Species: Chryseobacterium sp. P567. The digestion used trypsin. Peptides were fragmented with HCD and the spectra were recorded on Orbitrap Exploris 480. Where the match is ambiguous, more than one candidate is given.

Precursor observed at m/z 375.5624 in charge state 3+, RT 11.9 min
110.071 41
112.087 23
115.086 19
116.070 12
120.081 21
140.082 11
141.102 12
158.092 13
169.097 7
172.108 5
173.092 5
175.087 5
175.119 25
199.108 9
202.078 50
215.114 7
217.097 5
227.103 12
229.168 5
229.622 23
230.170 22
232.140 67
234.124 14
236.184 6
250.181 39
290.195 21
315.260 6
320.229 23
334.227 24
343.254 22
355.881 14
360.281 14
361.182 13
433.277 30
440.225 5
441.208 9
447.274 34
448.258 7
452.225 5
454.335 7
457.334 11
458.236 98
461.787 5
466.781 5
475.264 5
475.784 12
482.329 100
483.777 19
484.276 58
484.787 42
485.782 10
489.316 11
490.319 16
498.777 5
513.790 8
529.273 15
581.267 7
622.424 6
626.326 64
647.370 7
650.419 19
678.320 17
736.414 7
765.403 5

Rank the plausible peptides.
[TMT6plex]-LRPAPQ[Deamidated]GR
ID confidence: almost certain
Alternative assignments: none found

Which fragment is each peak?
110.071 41 n/a
112.087 23 imm(R-NH3)
115.086 19 n/a
116.070 12 n/a
120.081 21 n/a
140.082 11 n/a
141.102 12 PA-CO internal
158.092 13 y1-NH3
169.097 7 PA internal
172.108 5 n/a
173.092 5 n/a
175.087 5 n/a
175.119 25 y1
199.108 9 PQ[Deamidated]-CO internal
202.078 50 n/a
215.114 7 y2-NH3
217.097 5 n/a
227.103 12 PQ[Deamidated] internal
229.168 5 n/a
229.622 23 y4^2
230.170 22 intact tag
232.140 67 y2
234.124 14 n/a
236.184 6 n/a
250.181 39 b2^2
290.195 21 b3-NH3^2
315.260 6 a1
320.229 23 n/a
334.227 24 b4^2
343.254 22 b1
355.881 14 n/a
360.281 14 n/a
361.182 13 y3
433.277 30 n/a
440.225 5 y4-H2O
441.208 9 y4-NH3
447.274 34 b6^2
448.258 7 n/a
452.225 5 n/a
454.335 7 n/a
457.334 11 n/a
458.236 98 y4
461.787 5 n/a
466.781 5 b7-H2O^2
475.264 5 n/a
475.784 12 b7^2
482.329 100 b2-NH3
483.777 19 n/a
484.276 58 n/a
484.787 42 n/a
485.782 10 n/a
489.316 11 n/a
490.319 16 n/a
498.777 5 n/a
513.790 8 n/a
529.273 15 y5
581.267 7 n/a
622.424 6 n/a
626.326 64 y6
647.370 7 n/a
650.419 19 b4-NH3
678.320 17 n/a
736.414 7 n/a
765.403 5 y7-NH3

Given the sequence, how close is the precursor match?
Calc. m/z 375.5628, error -1.0 ppm.

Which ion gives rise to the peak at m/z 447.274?
The peak at m/z 447.274 comes from b6^2, that is, the first 6 residues (LRPAPQ), charge 2+.

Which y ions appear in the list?
y1, y2, y3, y4, y5 and y6.

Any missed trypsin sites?
Missed cleavages: none.